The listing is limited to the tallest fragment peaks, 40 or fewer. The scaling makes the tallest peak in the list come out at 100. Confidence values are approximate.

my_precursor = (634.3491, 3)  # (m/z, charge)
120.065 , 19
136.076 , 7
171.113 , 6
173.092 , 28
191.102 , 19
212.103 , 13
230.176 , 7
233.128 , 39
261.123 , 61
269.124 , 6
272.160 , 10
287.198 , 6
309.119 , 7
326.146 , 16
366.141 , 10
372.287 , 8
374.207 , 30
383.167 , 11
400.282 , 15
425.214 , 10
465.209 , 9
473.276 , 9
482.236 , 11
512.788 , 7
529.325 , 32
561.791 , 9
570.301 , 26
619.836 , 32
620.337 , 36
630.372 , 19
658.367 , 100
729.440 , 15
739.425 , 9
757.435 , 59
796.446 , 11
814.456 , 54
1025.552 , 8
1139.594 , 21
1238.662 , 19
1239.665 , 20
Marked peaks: 120.065: y1; 191.102: y2; 287.198: b1; 400.282: b2; 529.325: b3; 658.367: b4; 757.435: b5; 814.456: b6; 1025.552: b8; 1139.594: b9; 1238.662: b10; 173.092: y2-H2O; 272.160: y3-H2O; 739.425: b5-H2O; 796.446: b6-H2O; 372.287: a2; 630.372: a4; 729.440: a5; 171.113: internal VA; 212.103: internal PN; 233.128: internal PY-CO; 261.123: internal PY; 269.124: internal GPN; 326.146: internal PNN; 374.207: internal PYI; 383.167: internal GPNN; 425.214: internal PNNV; 473.276: internal VPYI; 136.076: Imm-Y; 1239.665: b10 13C
Call: [TMT6plex]-GIEEVGPNNVPYIVAT [0.99]
PTMs: a TMT 6/10/11-plex tag on the N-terminus
Calculated mass: 1900.0145 Da
Matched intensity: 82%
Organism: Escherichia coli
Stretches of unproven order: P7-N8, P11-V14

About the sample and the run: The analysed material came from Escherichia coli. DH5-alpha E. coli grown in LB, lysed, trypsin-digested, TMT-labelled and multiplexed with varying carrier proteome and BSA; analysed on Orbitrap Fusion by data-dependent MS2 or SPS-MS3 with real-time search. Sample conditions: strain: DH5-alpha; material: cell lysate digest; medium: LB broth. The enzyme used for digestion was trypsin. For these measurements the instrument was Orbitrap Fusion and fragmentation was done by HCD.